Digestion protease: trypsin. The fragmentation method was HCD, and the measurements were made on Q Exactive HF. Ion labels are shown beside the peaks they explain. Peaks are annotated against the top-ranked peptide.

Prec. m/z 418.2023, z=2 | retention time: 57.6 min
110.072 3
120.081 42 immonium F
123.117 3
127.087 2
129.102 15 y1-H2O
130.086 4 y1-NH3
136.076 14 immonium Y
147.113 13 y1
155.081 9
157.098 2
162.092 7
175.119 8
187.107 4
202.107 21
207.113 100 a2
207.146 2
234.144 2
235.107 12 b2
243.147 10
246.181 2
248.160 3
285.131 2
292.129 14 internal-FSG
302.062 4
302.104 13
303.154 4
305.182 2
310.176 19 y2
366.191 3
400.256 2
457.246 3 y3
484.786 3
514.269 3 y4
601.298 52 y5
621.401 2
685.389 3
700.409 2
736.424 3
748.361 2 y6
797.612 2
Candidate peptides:
  SFSGFYK	0.99
Chemical formula: C41H54N8O11
Mass error: -1.4 ppm
Share of listed intensity explained: 70%
Bonds covered: 6 of 6
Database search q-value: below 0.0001
Source protein: Galactose mutarotase (BSQ49_06265, A0A3S6QPH4)
Location: 281-287
Protein's organism: Liquorilactobacillus hordei
Observed mass: 834.390 Da